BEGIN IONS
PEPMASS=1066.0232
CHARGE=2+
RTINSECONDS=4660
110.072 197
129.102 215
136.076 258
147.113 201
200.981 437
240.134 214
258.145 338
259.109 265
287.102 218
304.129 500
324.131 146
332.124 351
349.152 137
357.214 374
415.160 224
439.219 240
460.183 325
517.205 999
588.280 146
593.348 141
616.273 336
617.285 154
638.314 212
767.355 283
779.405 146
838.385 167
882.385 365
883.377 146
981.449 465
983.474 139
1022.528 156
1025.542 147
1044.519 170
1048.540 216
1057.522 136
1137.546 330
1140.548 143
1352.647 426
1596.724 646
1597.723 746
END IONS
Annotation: 147.11 y1 +K | 1025.54 y10 | 1352.65 y13 +PDD | 838.39 y16²⁺ +HAD | 258.15 b2 +(carb)-TL | 357.21 b3 +V | 779.41 b7 | 129.10 y1-H2O | 240.13 b2-H2O | 1057.52 p-NH3²⁺ | 324.13 int. HAD | 110.07 H immonium
Possible identities:
* (carb)-TLVVHADPDDLGQGGHELSK (0.35)
Precursor neutral mass: 2130.032 Da

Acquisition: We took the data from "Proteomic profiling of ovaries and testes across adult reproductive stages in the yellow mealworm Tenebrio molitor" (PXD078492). The sample was taken from Tenebrio molitor. Conditions of this sample: material: ovary; time: 1 days post-eclosion. Enzymatic digestion was performed using trypsin. Run on Q Exactive HF, fragmented with HCD.